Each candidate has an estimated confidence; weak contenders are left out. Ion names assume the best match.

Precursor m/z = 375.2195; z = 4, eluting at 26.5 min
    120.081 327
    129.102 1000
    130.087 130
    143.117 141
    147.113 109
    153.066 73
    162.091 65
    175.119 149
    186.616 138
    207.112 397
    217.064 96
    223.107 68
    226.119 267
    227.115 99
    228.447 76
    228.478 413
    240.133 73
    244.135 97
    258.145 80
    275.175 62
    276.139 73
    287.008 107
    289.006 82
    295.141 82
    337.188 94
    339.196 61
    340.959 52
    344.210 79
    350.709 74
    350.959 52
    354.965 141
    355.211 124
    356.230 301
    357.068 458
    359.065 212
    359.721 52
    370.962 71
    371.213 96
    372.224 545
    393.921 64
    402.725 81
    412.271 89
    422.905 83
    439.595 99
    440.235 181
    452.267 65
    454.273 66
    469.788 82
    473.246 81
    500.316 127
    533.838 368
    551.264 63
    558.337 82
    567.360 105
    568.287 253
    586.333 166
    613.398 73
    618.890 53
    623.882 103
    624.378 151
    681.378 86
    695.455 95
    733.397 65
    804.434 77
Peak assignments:
| m/z | ion |
|---|---|
| 129.102 | y1-H2O |
| 372.224 | y3 |
| 533.838 | y9 2+ |
| 356.230 | y9 3+ |
| 186.616 | y3 2+ |
| 130.087 | y1-NH3 |
| 500.316 | y4 |
| 147.113 | y1 |
| 371.213 | parent-NH3 4+ iso1 |
| 412.271 | y7 2+ |
| 258.145 | y2-NH3 |
| 613.398 | y5 |
| 370.962 | parent-NH3 4+ |
| 454.273 | int(LSRP) |
| 393.921 | y10 3+ |
| 275.175 | y2 |
| 618.890 | y11 2+ |
Hits:
1. M[+15.9949]NGLSRPLIKPQK [99%]
Modified residues: oxidation on M1
Monoisotopic mass: 1496.8497 Da
Error: -0.5 ppm
Share of listed intensity explained: 36%
Bond coverage: 9 of 12
Taxon: Homo sapiens
Residues whose order the peaks leave open: M1-N2, S5-R6, P7-L8

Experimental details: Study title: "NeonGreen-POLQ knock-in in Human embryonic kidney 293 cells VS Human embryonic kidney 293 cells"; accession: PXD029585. organism=Homo sapiens. Sample details: strain: HEK-293T; material: nuclear extract; extract: mNeonGreen-Trap immunoprecipitation. Protease for the digest: trypsin. MS instrument: Orbitrap Exploris 480 | fragmentation: HCD.